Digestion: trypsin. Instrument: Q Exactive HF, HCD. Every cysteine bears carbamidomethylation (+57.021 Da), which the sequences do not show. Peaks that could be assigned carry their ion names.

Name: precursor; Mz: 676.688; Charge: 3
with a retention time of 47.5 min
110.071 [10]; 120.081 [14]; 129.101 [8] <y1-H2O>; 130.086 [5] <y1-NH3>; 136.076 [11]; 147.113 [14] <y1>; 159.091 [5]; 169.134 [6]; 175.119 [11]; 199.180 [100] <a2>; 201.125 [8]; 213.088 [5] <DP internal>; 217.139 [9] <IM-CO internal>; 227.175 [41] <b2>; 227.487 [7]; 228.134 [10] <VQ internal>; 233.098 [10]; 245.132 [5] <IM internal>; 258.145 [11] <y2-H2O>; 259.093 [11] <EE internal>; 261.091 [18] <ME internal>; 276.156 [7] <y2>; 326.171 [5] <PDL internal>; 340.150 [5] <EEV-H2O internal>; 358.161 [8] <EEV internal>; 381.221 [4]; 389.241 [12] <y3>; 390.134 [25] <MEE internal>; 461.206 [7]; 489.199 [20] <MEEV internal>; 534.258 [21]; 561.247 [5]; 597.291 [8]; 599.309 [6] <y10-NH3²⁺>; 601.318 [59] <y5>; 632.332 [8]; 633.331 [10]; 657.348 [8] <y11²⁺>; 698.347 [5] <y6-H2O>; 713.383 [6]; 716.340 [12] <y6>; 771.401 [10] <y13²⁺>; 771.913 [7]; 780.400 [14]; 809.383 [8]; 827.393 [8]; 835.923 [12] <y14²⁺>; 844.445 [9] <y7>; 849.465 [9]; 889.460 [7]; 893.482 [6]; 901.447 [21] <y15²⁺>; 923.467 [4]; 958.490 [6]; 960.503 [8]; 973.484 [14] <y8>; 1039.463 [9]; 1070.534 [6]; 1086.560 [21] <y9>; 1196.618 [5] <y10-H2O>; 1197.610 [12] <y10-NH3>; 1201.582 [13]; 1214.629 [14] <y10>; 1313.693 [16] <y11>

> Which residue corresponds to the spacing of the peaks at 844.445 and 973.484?
Between the peaks lies a gap of 129.039, matching glutamate (E), for which the residue mass is 129.043.

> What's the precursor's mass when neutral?
First m/z − 1.00728, then × 3: 2027.042 Da.

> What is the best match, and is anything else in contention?
IIMEEVVQLEKDPDLEK
Confidence: 0.99

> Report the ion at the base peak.
The peak at m/z 199.180 is assigned to a2, which represents the first 2 residues (II), charge 1+, minus CO.

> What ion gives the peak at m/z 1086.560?
m/z 1086.560 is assigned as y9, that is, the last 9 residues (LEKDPDLEK), charge 1+.